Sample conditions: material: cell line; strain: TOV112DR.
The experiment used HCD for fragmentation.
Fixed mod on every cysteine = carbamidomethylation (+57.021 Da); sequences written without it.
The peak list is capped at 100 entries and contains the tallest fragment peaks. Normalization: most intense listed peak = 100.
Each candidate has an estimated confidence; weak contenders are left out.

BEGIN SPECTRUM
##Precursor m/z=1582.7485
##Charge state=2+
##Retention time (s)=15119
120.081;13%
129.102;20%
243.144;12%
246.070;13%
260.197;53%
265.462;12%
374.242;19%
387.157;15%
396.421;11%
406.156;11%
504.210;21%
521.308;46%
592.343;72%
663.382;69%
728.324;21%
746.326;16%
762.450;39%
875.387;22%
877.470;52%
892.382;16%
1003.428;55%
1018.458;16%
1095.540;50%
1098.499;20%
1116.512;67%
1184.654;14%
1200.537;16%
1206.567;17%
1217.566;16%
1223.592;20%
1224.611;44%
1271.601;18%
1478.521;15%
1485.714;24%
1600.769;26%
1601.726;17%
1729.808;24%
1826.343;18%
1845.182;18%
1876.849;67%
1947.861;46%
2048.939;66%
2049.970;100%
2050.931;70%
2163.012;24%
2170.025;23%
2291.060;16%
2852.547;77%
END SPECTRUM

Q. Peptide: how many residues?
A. Peptide length = 28 residues.

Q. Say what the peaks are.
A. 260.20: y(2), 374.24: y(3), 521.31: y(4), 592.34: y(5), 663.38: y(6), 762.45: y(7), 877.47: y(8), 1095.54: y(10), 1223.59: y(11), 1485.71: y(13), 1600.77: y(14), 1729.81: y(15), 1876.85: y(16), 2048.94: y(18), 504.21: b(5), 746.33: b(7), 875.39: b(8), 1003.43: b(9), 1116.51: b(10), 1217.57: b(11), 1206.57: y(11)-NH3, 728.32: b(7)-H2O, 1098.50: b(10)-H2O, 1200.54: b(11)-NH3, 1271.60: b(12)-NH3, 129.10: a(2), 243.14: int. NK, 120.08: immonium F

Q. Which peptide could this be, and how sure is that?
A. VGTDMLEEQITAFEDYVQSMDVAAFNKI 99%

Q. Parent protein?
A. Elongation factor 1-beta (EEF1B2, P24534), residues 198 to 225.